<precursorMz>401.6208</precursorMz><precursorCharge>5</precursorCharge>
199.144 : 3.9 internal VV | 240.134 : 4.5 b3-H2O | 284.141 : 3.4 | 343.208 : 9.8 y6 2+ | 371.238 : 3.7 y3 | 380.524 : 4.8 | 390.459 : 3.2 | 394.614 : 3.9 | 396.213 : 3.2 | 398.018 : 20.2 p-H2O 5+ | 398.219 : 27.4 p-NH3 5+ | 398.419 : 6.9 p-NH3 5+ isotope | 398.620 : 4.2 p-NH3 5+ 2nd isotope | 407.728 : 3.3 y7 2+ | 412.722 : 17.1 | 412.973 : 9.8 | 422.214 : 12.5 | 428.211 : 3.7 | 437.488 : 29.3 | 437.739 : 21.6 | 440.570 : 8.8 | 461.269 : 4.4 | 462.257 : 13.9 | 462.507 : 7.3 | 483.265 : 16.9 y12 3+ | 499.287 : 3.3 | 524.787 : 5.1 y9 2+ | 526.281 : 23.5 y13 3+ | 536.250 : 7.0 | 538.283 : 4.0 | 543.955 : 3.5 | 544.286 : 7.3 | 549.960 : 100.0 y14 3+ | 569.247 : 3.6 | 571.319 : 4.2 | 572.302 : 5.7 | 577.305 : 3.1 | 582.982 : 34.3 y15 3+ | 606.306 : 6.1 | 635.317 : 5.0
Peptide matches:
  GTVVAEKDRPHEGTRPVR (prob. 0.90)
Theoretical neutral mass: 2003.0661 Da | Error: +0.8 ppm | Intensity explained: 57% | From protein: Coronin-1A (CORO1A, P31146) | Residues: 208-225 | Order taken from the database: G1-V3, K7-R9, P10-H11, G13-R15, P16-R18

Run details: organism=Homo sapiens. Sample conditions: material: exosomes (extracellular vesicles) from AML blasts; clinical group: acute myeloid leukemia; method: LC-MS/MS, Q Exactive. Proteins were cut into peptides with trypsin. Peptides were fragmented with HCD.